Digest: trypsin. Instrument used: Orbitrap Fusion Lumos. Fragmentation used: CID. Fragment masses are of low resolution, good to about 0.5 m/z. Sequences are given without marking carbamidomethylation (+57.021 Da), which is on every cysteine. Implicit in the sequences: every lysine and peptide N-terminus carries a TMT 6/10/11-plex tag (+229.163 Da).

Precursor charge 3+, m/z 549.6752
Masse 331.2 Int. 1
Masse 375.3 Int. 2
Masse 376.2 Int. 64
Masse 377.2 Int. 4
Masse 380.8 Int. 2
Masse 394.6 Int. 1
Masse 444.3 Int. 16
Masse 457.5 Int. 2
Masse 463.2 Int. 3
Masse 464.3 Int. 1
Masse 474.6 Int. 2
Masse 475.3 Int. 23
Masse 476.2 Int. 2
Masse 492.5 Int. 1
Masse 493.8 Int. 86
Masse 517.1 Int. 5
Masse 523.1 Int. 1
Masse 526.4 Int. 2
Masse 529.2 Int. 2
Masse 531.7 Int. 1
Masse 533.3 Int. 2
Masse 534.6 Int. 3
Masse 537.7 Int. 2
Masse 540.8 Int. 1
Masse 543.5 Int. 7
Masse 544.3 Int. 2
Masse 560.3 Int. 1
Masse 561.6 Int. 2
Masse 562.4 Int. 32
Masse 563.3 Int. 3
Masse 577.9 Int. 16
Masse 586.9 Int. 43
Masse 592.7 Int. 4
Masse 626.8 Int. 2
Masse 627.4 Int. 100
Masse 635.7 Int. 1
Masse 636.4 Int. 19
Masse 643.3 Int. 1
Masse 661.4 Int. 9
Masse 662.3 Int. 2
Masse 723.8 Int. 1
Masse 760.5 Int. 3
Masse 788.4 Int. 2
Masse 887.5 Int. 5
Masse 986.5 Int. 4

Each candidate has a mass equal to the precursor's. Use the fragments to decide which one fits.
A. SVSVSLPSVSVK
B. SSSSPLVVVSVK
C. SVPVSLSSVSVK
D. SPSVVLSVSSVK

Pick B, SSSSPLVVVSVK. Matching the b and y ions to the spectrum gives 7 for A, 11 for B, 7 for C and 4 for D.

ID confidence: 0.99
Peak identities:
627.4	b11-H2O^2
493.8	b8^2
376.2	y1
586.9	b10^2
562.4	y3
475.3	y2
636.4	b11^2
577.9	b10-H2O^2
444.3	b7^2
661.4	y4
543.5	b9^2
887.5	b7
377.2	y1 13C
986.5	b8
463.2	a3
760.5	y5
563.3	y3 13C
476.2	y2 13C
662.3	y4 13C
788.4	b6